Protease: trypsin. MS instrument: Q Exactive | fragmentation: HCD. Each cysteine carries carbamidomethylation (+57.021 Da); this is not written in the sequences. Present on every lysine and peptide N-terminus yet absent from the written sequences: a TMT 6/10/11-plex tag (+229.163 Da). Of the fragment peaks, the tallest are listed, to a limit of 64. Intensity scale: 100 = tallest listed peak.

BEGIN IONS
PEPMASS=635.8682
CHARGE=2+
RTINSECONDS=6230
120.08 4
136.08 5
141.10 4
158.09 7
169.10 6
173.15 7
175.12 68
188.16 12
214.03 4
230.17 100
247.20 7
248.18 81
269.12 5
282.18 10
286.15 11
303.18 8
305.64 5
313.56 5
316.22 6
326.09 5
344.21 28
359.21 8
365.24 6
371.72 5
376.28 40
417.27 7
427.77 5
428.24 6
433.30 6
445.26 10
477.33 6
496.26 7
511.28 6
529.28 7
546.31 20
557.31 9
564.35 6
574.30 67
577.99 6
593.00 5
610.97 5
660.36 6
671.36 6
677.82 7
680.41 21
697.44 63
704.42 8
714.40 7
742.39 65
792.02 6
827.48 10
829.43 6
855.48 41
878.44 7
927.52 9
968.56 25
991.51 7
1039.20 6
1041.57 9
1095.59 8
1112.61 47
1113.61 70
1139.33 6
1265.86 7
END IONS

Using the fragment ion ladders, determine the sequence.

The precursor appears at m/z 635.8682 with charge 2+; its neutral mass is 1269.722 Da.

Start at 19.018 (water plus a proton) and follow the y series from the C-terminus:
y1 175.12: +156.10 = R
y2 303.18: +128.06 = Q
y 697.44: +394.26 = an unread stretch
y 927.52: +230.08 = a gap consistent with E + T
Subtract the last y ion from the whole peptide (MH+): 343.21 = N with the terminal +229.16

b fragments, read from the N-terminus, starting with one proton (1.007):
b1 344.21: +343.20 = N with the terminal +229.16
b2 445.26: +101.05 = T
b3 574.30: +129.04 = E
b4 671.36: +97.06 = P
b5 742.39: +71.03 = A
b6 855.48: +113.09 = L/I
b7 968.56: +113.08 = L/I
From the final b ion to the whole peptide (MH+ minus water): 284.16 = a gap consistent with Q + R

The matching sequence is NTEPALLQR, which has a calculated mass of 1269.724 Da. The ladders do not distinguish L from I.

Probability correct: 99%
Labelled peaks: {"y1 +R": 175.12, "y2 +Q": 303.18, "y6": 697.44, "y8 +TE": 927.52, "b1 +N": 344.21, "b2 +T": 445.26, "b3 +E": 574.30, "b4 +P": 671.36, "b5 +A": 742.39, "b6 +L": 855.48, "b7 +L": 968.56, "y1-NH3": 158.09, "y2-NH3": 286.15, "y6-NH3": 680.41, "a1": 316.22, "a2": 417.27, "a3": 546.31, "a5": 714.40, "a6": 827.48, "int(PA-CO)": 141.10, "int(PA)": 169.10, "int(PAL)": 282.18, "tag ion": 230.17}